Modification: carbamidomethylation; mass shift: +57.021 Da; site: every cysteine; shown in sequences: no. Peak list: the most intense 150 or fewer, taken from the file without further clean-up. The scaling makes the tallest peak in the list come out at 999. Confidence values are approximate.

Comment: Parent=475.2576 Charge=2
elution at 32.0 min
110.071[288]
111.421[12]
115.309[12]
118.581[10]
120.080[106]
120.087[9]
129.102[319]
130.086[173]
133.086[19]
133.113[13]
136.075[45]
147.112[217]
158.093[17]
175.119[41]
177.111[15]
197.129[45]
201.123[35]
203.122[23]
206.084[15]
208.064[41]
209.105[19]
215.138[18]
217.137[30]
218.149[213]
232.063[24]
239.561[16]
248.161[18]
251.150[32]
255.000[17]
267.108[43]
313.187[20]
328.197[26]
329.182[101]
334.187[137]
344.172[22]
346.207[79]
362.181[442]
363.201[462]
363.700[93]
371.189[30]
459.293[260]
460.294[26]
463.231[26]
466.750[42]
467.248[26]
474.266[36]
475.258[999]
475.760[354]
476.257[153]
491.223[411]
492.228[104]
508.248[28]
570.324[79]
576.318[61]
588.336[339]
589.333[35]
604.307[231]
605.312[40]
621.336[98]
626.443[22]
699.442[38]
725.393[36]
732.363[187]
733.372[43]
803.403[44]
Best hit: [Gln->pyro-Glu]-QLHELQAK (confidence 99%)
Modifications: cyclisation to pyroglutamate on the N-terminus | Calculated monoisotopic mass: 948.5029 Da | Mass error: -2.3 ppm | Bond coverage: 6 of 7 | Protein match: PHD finger protein 21A (PHF21A, Q96BD5) | Residues: 36-43 | Order taken from the database: Q1-L2
Assigned peaks: 147.112 (y1); 218.149 (y2); 346.207 (y3); 459.293 (y4); 588.336 (y5); 725.393 (y6); 363.201 (y6^2+); 362.181 (b3); 491.223 (b4); 604.307 (b5); 732.363 (b6); 803.403 (b7); 129.102 (y1-H2O); 130.086 (y1-NH3); 201.123 (y2-NH3); 328.197 (y3-H2O); 329.182 (y3-NH3); 570.324 (y5-H2O); 344.172 (b3-H2O); 197.129 (a2); 334.187 (a3); 463.231 (a4); 475.258 (parent^2+); 251.150 (internal LH); 267.108 (internal HE); 313.187 (internal LQA); 371.189 (internal ELQ); 508.248 (internal HELQ); 110.071 (imm(H)); 363.700 (y6^2+ isotope); 460.294 (y4 isotope); 475.760 (parent^2+ isotope); 492.228 (b4 isotope); 605.312 (b5 isotope); 733.372 (b6 isotope)

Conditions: Organism of origin: Homo sapiens. Digestion of the proteins employed trypsin. MS/MS fragmentation: HCD.